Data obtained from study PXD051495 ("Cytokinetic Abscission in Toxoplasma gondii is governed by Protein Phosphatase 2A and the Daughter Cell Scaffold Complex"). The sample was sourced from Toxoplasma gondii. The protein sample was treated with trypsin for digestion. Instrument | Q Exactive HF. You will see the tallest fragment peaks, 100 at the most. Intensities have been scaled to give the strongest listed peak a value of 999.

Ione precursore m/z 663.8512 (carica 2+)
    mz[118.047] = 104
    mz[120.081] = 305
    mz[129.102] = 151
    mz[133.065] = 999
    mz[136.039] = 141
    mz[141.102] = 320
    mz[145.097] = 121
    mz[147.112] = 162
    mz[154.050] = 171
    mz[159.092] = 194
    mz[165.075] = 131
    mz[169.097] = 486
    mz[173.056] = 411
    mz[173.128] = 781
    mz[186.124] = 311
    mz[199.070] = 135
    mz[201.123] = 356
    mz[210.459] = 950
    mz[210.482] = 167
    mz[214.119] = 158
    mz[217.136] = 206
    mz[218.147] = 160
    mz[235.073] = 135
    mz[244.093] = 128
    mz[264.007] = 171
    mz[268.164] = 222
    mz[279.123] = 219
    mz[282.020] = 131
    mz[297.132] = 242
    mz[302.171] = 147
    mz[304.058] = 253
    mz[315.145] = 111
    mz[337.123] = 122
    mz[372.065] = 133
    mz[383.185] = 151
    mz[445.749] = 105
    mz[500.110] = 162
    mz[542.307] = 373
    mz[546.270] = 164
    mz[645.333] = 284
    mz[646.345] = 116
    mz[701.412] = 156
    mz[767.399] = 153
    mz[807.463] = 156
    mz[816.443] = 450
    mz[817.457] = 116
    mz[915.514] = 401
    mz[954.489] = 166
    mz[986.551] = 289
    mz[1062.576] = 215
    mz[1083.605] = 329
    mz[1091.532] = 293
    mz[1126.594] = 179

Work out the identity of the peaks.
y1 +K 147.112; y2 +A 218.147; y6 701.412; y7 +D 816.443; y8 +V 915.514; y9 +A 986.551; y10 +P 1083.605; y10 2+ 542.307; b2 +DG 173.056; b3 +A 244.093; y1-H2O 129.102; y2-NH3 201.123; b11-H2O 1091.532; int(PAV) 268.164

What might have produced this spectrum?
DGAPAVDLLQEAK (0.99)

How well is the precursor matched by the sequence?
Error in ppm: +3.9 (calculated m/z 663.8486).